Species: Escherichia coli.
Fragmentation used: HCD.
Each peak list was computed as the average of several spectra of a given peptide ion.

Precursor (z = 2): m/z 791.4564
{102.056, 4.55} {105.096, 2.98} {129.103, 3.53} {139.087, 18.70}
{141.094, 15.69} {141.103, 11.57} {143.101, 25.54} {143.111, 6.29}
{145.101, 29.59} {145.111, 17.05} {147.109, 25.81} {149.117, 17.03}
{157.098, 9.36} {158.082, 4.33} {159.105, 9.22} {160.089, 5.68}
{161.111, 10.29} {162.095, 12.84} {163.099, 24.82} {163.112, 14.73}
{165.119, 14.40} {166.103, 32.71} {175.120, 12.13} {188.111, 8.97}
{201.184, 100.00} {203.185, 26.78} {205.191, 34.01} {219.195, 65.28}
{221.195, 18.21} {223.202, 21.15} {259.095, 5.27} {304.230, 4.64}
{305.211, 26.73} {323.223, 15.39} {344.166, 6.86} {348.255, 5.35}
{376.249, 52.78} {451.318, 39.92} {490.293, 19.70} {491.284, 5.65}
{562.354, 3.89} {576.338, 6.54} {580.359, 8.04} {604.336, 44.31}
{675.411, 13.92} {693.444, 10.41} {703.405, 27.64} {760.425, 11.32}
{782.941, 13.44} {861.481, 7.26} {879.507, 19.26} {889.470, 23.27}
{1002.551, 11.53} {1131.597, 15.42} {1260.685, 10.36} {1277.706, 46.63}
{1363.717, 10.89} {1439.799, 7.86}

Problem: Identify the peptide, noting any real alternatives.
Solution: (+304.21)-ANNVGELEK(+304.21)
Confidence: secure, 99%
Runners-up: n/a

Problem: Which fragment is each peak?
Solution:
* 376.25 = b1
* 604.34 = b3
* 451.32 = y1
* 703.41 = b4
* 305.21 = intact tag
* 889.47 = b6
* 490.29 = b2
* 879.51 = y5
* 1131.60 = b8
* 675.41 = a4
* 782.94 = precursor-NH3++
* 1002.55 = b7
* 760.43 = b5
* 693.44 = y3
* 580.36 = y2
* 861.48 = a6
* 576.34 = a3
* 348.26 = a1
* 102.06 = imm(E)
* 562.35 = y2-H2O